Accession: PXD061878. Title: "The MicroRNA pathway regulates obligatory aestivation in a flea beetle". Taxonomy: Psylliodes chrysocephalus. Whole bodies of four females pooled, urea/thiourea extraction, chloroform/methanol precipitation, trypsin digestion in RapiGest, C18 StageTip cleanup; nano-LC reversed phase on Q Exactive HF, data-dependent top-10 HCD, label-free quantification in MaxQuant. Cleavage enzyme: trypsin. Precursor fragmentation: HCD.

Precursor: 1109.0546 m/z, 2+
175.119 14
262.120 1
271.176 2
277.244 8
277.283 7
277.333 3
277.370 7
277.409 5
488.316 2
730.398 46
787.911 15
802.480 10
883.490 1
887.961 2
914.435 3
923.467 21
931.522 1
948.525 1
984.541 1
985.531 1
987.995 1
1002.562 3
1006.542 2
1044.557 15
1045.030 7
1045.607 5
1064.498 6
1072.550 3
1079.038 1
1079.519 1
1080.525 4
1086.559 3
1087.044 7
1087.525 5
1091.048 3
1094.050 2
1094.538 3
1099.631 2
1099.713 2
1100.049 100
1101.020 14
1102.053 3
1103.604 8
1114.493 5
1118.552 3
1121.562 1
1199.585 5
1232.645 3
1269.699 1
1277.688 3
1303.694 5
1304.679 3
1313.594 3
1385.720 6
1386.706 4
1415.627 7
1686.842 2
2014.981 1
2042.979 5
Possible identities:
1. ELEAAEDRAETAESNLSLIR (prob. 0.99)
Molecular formula: C91H153N27O37
Cleavages seen: 13 of 19
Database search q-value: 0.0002
Source protein: Paramyosin (PSYICH_LOCUS13448, A0A9P0GES1)
Position in protein: 831-850
Taxon: Psylliodes chrysocephalus
Residues the ladder does not order: E1-L2, A5-E6, S14-L16, S17-I19
Fragment matches: 1100.049 precursor-H2O++, 730.398 y13++, 923.467 y17++, 787.911 y14++, 175.119 y1, 802.480 y7, 1103.604 y10, 1415.627 b13, 1114.493 b10, 1303.694 y12, 2042.979 b19, 1086.559 y10-NH3, 914.435 b8, 1002.562 y9, 1232.645 y11, 271.176 y2-NH3, 1686.842 y15-NH3, 887.961 y16++, 488.316 y4, 984.541 y9-H2O, 987.995 y18++, 931.522 y8, 985.531 y9-NH3, 2014.981 a19